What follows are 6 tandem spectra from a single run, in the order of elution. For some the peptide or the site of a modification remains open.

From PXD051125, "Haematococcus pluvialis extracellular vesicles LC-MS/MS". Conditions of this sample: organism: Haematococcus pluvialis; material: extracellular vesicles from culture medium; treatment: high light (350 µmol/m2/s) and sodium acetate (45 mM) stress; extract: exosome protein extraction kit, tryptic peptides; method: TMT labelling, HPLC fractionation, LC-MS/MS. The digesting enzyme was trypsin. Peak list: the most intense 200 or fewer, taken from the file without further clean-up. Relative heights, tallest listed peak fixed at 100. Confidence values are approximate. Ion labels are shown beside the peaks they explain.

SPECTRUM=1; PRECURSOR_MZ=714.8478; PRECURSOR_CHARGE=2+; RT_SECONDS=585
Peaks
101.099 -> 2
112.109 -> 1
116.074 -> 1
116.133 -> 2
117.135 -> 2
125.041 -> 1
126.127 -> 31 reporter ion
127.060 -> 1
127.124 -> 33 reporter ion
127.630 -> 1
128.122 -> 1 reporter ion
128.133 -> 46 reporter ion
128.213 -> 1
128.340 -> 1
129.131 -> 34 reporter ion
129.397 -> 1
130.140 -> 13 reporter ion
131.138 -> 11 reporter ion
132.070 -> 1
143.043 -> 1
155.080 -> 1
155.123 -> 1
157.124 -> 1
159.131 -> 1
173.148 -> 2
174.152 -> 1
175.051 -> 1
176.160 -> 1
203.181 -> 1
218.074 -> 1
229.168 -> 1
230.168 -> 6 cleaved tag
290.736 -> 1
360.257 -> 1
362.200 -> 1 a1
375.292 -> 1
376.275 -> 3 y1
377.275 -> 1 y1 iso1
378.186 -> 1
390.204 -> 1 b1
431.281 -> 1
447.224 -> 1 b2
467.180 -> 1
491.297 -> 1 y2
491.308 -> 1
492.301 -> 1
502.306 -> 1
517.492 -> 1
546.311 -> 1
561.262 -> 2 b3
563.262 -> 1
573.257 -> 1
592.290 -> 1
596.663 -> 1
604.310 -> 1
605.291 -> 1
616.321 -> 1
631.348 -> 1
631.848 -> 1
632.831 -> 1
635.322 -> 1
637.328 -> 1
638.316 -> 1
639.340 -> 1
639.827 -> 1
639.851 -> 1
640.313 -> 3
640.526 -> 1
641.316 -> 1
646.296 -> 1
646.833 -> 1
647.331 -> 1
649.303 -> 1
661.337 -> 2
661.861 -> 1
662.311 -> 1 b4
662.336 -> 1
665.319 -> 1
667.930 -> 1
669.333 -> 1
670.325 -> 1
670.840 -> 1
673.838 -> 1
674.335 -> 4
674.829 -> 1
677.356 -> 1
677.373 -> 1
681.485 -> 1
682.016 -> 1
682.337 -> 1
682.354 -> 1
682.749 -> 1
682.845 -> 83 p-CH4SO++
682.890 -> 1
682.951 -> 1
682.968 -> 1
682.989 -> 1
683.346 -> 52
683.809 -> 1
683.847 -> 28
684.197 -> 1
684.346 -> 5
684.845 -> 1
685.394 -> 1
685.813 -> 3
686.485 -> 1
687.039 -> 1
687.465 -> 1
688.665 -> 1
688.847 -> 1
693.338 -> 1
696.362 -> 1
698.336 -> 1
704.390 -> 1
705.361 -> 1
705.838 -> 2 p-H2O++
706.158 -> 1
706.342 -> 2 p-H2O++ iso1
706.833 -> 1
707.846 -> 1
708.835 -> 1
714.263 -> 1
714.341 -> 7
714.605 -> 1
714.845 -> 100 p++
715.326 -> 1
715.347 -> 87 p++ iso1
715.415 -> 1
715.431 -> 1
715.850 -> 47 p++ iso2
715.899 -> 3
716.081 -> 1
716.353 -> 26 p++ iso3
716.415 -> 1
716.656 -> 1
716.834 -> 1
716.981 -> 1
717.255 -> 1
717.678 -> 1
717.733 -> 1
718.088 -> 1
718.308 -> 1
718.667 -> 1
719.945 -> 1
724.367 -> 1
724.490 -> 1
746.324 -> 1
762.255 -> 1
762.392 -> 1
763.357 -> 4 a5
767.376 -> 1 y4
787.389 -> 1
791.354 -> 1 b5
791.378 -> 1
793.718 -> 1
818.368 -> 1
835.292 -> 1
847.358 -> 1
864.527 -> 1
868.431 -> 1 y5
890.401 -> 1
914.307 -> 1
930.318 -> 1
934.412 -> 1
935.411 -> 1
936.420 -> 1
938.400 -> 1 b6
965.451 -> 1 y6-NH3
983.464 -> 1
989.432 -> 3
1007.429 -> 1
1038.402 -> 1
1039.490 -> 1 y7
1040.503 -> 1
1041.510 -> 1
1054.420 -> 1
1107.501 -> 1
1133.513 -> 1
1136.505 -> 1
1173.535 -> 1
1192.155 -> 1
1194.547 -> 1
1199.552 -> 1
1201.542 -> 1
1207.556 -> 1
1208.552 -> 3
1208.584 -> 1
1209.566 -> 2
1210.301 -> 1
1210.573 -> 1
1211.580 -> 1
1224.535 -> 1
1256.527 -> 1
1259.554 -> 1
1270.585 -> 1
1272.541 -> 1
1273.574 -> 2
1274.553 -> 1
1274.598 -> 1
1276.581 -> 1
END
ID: (+229.16)-C(+57.02)GNTEM(+15.99)DK(+229.16) (0.60)

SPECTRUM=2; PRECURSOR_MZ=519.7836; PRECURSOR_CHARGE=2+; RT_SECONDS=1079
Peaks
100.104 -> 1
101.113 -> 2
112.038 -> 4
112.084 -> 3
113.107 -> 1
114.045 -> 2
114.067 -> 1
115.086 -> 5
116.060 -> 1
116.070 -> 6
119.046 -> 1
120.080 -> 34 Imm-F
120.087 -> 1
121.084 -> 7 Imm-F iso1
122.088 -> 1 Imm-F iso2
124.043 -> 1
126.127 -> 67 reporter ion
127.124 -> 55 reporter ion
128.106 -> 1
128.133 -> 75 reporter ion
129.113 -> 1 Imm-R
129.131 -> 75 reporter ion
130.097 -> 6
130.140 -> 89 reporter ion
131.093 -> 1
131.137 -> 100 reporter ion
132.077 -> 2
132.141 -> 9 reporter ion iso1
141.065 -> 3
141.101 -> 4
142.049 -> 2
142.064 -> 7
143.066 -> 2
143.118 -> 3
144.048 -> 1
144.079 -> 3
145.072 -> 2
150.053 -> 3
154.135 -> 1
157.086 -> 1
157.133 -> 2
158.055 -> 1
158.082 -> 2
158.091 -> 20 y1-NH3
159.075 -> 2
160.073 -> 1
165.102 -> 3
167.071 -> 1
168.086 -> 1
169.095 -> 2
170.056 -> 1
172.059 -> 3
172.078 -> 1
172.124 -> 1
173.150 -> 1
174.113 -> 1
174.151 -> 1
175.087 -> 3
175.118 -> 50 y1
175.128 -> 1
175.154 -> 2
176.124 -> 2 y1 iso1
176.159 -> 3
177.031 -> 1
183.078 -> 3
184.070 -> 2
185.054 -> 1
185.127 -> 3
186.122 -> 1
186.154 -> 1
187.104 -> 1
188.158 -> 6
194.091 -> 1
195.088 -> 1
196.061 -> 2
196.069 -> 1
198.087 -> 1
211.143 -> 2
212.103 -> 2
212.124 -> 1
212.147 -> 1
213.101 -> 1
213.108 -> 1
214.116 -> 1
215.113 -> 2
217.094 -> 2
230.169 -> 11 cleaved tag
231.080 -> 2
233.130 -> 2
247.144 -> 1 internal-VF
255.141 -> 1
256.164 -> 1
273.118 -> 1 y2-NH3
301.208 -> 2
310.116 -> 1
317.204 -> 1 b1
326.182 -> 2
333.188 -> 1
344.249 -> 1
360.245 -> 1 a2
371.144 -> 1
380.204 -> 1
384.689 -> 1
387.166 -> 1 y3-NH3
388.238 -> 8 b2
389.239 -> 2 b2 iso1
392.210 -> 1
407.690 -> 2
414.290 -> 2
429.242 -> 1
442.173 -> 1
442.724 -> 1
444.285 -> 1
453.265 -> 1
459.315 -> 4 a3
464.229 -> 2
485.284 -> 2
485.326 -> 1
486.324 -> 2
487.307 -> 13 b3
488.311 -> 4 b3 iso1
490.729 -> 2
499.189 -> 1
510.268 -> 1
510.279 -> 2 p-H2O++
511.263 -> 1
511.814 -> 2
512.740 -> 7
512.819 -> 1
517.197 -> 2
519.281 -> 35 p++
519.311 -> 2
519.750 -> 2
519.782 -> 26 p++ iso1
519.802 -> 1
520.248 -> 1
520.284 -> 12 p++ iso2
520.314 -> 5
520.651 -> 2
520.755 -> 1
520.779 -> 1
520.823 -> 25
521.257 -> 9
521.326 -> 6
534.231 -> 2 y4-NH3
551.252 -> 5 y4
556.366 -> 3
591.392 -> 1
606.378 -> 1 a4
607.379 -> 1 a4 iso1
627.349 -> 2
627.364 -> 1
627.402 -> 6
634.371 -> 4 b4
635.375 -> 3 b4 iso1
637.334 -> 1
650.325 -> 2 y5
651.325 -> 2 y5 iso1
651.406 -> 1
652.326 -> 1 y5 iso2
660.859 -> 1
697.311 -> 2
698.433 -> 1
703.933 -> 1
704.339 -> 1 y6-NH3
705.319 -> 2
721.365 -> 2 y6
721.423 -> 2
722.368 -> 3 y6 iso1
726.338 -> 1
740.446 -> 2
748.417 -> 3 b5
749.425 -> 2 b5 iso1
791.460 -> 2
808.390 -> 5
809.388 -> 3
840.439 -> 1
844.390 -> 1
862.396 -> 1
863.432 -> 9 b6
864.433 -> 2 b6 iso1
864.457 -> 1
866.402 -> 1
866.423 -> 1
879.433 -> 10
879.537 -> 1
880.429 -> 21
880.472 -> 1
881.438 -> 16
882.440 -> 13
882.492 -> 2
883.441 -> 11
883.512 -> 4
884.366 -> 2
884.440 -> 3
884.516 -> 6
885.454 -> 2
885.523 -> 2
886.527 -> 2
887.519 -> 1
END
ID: (+229.16)-SAVFNDR with an M+1 precursor (0.95)

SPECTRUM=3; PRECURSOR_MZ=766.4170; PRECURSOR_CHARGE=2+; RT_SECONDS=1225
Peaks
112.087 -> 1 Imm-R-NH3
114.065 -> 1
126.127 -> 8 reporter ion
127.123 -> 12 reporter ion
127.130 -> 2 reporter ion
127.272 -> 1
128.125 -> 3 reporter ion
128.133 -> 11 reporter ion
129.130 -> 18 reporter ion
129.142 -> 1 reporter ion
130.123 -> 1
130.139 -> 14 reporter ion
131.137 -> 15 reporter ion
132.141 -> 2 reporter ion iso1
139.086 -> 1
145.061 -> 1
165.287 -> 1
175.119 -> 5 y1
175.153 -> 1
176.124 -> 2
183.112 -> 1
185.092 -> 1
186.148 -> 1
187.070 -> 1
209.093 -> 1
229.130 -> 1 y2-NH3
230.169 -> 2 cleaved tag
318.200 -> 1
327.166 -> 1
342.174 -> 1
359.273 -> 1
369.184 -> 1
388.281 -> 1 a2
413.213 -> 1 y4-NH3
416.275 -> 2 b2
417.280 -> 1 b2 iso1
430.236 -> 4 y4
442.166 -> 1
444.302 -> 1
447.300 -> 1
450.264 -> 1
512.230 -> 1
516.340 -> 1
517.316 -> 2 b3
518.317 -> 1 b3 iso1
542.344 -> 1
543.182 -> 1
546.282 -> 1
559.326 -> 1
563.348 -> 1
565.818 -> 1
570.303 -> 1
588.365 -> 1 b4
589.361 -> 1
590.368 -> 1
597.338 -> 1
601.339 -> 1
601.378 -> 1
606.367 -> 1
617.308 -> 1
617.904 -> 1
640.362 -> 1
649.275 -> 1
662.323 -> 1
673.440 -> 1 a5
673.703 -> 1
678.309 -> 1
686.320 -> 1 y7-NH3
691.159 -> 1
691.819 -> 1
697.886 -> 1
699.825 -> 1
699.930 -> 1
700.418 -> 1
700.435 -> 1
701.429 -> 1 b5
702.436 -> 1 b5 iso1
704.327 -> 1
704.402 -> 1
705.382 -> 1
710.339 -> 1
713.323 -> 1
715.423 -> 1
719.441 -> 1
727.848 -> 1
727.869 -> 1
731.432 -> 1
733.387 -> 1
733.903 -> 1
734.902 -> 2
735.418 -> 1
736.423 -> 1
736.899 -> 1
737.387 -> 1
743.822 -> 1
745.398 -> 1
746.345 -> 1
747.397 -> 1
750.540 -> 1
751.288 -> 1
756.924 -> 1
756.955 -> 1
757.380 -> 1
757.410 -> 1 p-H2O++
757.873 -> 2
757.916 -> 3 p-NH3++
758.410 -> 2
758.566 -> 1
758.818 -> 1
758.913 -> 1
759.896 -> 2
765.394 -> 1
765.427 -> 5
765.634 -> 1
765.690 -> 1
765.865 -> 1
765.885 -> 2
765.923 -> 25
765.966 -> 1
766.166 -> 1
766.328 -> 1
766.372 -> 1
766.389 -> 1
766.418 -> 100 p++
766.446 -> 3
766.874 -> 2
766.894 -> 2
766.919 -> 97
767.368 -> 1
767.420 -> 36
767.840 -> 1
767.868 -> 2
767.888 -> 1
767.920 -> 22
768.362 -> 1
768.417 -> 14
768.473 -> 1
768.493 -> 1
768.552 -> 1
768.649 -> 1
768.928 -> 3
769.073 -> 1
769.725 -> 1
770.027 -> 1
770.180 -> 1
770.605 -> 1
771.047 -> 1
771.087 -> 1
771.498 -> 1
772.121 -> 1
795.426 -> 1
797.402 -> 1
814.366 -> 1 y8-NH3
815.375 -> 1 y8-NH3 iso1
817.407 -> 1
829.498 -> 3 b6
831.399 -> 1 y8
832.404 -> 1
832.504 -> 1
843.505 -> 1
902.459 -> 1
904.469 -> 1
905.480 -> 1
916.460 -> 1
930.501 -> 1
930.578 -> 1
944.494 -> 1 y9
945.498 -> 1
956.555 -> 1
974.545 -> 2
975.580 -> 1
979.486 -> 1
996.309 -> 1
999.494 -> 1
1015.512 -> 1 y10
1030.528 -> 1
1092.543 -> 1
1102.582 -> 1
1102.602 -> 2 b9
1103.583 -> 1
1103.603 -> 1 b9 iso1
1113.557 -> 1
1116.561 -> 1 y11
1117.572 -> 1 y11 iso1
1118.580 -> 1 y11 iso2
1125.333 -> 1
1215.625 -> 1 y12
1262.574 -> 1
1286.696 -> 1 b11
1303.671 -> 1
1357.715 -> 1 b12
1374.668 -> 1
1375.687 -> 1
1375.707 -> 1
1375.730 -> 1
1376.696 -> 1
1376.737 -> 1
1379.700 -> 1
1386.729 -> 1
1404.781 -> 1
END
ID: (+229.16)-SVTALQSGEPSAR (0.99)

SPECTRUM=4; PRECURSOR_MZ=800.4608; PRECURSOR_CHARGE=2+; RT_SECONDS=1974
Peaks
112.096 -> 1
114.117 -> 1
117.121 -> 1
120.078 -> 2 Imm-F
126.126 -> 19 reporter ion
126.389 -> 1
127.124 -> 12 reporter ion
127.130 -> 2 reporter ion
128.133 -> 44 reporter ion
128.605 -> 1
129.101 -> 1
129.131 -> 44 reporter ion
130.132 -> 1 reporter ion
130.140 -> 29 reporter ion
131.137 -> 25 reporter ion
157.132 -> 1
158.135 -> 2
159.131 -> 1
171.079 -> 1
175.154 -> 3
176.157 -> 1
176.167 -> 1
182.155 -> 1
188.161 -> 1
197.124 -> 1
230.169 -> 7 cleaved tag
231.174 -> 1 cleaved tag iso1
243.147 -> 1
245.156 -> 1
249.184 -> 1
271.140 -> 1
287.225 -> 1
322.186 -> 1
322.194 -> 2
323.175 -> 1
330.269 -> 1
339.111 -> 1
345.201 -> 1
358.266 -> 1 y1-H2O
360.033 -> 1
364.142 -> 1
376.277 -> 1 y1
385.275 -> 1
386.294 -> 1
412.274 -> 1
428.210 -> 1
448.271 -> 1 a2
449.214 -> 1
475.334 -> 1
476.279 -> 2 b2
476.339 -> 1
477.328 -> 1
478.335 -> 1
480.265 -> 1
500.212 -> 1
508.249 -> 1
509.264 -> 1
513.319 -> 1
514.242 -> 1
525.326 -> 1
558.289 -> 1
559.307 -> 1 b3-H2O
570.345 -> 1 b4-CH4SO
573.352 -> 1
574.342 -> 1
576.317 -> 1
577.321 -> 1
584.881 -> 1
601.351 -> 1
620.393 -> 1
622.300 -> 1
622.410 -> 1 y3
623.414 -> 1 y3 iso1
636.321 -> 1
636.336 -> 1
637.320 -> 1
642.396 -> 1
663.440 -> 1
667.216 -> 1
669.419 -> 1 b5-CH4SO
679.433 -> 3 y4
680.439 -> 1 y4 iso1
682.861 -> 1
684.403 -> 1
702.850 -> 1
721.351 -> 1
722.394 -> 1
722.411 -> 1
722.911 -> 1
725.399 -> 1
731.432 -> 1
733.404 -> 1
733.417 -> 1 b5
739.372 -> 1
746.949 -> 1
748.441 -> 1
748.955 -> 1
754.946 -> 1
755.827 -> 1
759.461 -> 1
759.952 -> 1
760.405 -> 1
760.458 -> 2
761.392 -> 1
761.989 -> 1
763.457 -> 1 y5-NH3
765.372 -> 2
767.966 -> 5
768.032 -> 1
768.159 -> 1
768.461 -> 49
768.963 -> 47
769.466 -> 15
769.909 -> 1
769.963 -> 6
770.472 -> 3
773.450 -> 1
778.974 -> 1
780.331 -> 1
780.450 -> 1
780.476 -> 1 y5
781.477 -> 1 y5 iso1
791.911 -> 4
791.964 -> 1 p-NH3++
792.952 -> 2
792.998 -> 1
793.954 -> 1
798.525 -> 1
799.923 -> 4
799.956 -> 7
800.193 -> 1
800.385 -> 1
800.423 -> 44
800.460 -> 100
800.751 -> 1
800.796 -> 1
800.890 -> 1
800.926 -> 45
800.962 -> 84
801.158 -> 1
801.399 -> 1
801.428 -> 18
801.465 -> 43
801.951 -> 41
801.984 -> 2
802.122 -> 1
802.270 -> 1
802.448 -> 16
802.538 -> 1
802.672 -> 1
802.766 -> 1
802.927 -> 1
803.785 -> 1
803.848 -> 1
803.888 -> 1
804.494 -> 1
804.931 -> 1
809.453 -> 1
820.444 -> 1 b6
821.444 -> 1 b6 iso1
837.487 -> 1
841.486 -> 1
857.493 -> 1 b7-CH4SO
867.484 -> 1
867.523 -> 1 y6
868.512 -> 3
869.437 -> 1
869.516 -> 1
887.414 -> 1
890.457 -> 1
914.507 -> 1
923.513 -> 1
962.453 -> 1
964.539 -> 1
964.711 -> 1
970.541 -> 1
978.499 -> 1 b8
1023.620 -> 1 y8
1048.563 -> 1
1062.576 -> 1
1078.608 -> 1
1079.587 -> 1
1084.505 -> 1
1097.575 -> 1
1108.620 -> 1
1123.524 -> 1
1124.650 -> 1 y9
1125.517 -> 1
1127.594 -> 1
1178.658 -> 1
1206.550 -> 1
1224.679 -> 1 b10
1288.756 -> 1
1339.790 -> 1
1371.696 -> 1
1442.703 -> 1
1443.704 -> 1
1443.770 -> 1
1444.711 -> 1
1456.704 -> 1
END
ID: (+229.16)-M(+15.99)VTGVSTGFVK(+229.16) (0.50)

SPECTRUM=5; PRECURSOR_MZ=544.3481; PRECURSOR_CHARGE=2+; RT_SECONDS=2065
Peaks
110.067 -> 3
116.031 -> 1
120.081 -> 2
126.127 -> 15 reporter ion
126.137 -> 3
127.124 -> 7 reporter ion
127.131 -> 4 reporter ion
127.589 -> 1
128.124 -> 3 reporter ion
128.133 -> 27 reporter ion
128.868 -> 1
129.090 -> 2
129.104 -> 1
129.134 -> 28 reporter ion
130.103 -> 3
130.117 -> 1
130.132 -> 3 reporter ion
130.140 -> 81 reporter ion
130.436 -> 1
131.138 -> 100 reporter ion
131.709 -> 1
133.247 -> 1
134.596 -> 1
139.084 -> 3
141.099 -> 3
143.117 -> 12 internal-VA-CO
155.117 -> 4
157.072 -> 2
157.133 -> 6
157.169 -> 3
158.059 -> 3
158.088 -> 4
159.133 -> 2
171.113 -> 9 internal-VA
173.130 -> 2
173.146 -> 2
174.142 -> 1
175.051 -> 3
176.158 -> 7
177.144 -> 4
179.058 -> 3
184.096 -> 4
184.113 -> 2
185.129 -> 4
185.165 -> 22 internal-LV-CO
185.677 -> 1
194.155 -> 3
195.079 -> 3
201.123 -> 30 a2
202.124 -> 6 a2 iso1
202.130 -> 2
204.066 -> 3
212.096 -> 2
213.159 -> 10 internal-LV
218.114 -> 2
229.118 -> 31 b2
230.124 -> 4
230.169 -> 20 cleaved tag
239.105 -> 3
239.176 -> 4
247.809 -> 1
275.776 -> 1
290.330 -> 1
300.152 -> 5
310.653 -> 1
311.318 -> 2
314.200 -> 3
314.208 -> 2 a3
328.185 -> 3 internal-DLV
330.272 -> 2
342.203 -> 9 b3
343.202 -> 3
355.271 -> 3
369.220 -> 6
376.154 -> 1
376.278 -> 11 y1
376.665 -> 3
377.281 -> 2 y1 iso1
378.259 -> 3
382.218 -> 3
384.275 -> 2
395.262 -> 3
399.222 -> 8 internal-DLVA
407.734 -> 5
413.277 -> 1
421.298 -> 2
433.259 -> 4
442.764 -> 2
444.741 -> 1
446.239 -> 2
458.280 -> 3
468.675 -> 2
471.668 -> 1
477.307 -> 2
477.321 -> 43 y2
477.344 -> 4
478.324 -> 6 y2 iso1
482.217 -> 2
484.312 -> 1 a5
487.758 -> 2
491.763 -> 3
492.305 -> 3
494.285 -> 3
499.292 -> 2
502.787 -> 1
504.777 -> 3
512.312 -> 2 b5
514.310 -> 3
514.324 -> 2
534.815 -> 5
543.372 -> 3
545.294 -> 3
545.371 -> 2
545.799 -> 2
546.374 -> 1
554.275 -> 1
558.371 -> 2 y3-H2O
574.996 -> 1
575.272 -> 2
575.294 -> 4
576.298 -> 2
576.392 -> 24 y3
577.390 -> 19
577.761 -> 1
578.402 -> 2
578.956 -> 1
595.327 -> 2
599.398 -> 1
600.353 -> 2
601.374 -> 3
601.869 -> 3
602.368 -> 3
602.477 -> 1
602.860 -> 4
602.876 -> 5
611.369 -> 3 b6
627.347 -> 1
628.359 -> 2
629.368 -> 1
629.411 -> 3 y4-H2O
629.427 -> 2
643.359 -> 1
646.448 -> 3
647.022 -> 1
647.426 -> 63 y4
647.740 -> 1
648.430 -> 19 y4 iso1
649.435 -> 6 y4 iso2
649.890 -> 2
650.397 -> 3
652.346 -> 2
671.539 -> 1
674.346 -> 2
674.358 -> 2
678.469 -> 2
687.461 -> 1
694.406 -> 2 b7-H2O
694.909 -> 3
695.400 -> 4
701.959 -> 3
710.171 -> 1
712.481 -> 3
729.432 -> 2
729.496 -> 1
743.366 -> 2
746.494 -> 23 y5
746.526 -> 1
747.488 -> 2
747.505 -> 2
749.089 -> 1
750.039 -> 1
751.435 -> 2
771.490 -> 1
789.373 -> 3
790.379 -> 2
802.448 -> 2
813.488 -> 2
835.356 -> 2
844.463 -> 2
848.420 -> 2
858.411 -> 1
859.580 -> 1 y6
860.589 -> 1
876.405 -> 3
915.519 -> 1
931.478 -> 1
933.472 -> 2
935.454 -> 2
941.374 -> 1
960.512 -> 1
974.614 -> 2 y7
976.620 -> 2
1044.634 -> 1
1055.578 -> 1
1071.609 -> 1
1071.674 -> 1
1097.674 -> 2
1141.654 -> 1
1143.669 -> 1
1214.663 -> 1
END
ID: LDLVAVTK(+229.16) (0.99)

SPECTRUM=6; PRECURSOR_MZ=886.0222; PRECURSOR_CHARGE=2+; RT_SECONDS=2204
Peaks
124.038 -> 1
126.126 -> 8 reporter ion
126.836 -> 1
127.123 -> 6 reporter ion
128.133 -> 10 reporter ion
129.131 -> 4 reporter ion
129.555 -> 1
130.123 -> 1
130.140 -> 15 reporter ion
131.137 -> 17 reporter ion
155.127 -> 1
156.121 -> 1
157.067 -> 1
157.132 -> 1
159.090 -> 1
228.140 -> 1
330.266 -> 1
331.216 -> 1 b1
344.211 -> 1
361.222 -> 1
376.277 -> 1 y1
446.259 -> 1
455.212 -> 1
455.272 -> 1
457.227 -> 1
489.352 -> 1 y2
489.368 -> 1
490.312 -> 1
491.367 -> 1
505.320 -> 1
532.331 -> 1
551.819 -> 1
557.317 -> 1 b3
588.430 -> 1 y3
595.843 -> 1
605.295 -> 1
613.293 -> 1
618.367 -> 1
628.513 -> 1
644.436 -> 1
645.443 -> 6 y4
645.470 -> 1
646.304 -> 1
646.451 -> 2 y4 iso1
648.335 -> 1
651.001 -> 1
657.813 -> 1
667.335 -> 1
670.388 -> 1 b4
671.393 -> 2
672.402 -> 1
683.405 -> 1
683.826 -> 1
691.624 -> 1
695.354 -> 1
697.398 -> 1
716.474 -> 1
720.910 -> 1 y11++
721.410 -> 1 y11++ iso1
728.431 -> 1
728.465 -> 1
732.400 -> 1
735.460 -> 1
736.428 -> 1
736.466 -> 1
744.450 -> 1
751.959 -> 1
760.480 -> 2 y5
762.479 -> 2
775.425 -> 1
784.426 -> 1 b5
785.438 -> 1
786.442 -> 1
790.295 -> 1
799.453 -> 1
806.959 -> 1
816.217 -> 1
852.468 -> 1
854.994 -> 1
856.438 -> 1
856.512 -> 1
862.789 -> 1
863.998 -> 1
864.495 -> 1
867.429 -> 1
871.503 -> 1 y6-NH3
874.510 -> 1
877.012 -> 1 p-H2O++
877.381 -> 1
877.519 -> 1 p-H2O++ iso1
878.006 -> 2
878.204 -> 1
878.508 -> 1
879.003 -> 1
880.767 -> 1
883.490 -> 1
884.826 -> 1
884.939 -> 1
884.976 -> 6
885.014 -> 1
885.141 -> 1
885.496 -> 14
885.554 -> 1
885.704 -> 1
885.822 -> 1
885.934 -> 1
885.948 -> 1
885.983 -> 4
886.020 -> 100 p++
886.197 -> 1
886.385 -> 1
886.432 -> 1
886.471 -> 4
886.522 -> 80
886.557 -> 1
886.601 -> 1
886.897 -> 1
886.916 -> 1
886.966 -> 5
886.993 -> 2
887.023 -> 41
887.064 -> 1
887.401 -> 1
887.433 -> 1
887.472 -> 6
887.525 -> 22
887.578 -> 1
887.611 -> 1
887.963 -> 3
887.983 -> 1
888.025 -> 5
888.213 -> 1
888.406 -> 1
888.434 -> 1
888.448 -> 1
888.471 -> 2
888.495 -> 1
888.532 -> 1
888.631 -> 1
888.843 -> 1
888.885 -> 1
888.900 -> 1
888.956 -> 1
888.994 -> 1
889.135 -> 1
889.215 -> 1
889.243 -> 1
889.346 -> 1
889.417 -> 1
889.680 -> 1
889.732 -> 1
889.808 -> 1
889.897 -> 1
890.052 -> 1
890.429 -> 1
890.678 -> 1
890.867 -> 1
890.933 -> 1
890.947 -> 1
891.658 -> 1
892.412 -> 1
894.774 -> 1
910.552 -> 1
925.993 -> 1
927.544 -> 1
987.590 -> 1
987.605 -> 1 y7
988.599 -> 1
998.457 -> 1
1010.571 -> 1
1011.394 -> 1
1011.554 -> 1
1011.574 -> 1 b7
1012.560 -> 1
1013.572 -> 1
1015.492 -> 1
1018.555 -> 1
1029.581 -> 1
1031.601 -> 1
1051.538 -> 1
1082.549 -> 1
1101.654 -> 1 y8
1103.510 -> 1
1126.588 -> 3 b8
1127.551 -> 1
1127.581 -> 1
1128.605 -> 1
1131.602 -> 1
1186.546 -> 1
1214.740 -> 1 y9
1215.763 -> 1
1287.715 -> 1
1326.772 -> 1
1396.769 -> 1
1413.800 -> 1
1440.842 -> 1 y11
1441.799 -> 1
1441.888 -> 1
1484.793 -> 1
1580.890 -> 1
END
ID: (+229.16)-TPELNVQN(+0.98)GVLK(+229.16) (0.99)